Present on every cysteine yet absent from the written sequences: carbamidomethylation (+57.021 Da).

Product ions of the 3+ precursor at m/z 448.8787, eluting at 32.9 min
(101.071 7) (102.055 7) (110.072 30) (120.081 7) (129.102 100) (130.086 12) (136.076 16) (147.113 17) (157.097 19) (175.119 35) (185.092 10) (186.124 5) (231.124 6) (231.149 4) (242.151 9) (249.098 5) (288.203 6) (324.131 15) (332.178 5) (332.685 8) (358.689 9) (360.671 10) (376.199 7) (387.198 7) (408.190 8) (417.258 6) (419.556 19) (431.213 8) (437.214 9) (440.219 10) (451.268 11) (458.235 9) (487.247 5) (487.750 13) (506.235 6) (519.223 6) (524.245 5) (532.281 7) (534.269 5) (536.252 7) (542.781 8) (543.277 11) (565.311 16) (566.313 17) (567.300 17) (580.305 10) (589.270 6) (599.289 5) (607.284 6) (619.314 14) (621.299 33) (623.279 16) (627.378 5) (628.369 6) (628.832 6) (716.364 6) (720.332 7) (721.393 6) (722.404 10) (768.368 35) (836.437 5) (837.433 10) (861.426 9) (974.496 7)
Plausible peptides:
  DAHLSTPSQCTK (very strong)
Mods: only the fixed ones | Elemental formula: C54H89N17O21S | Monoisotopic mass: 1343.6140 Da | Error: +0.2 ppm | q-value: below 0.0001 | From protein: Calcium-activated potassium channel subunit alpha-1 (Kcnma1, Q08460) | Observed mass: 1343.614 Da
Labelled peaks: 101.07 (immonium Q), 110.07 (immonium H), 129.10 (y1-H2O), 130.09 (y1-NH3), 147.11 (y1), 324.13 (b3), 360.67 (y6++), 408.19 (y3), 437.21 (b4), 506.24 (b5-H2O), 519.22 (y4-NH3), 524.25 (b5), 536.25 (y4), 607.28 (b6-H2O), 623.28 (y5), 720.33 (y6)
Looks chimeric with: KLQLSGPSDNKR (3+), giving 175.12 (y1), 417.26 (y3), 532.28 (y4), 619.31 (y5), 627.38 (b6), 716.36 (y6)

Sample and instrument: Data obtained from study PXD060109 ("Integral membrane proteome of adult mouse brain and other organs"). Species: Mus musculus. Sample details: genotype: wild type; material: forebrain; extract: integral membrane fraction (carbonate-extracted); time: adult. enzyme=trypsin.